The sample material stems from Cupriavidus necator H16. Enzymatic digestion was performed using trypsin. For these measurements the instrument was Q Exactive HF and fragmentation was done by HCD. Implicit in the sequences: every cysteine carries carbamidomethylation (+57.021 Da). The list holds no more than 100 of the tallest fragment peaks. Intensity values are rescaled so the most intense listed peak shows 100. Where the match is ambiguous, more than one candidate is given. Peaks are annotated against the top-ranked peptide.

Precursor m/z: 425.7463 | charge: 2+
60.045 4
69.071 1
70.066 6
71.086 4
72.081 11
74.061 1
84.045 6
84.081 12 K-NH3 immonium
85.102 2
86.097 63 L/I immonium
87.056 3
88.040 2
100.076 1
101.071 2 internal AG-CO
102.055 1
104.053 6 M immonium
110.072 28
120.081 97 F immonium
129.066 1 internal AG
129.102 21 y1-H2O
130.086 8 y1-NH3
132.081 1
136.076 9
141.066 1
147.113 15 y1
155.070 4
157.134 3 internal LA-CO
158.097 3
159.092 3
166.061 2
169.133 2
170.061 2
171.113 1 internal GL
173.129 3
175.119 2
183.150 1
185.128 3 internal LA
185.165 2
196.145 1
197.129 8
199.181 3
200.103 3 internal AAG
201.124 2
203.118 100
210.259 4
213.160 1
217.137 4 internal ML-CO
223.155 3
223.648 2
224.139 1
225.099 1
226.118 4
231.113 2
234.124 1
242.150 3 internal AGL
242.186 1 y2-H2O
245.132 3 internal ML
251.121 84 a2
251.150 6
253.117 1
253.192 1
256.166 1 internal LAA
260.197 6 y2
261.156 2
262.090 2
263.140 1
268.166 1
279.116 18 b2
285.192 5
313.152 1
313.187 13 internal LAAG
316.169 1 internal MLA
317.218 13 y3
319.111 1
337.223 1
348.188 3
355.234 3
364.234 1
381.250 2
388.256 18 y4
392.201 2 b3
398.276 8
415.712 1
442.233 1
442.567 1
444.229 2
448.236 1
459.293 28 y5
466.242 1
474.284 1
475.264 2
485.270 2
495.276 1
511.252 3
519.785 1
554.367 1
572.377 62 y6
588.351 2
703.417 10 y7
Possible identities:
1) FMLAAGLK: 99%
Modified residues: none; Calculated monoisotopic mass: 849.4782 Da; Matched intensity: 62%; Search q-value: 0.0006; Peptide ends: one end was not made by the enzyme; Residues the ladder does not order: none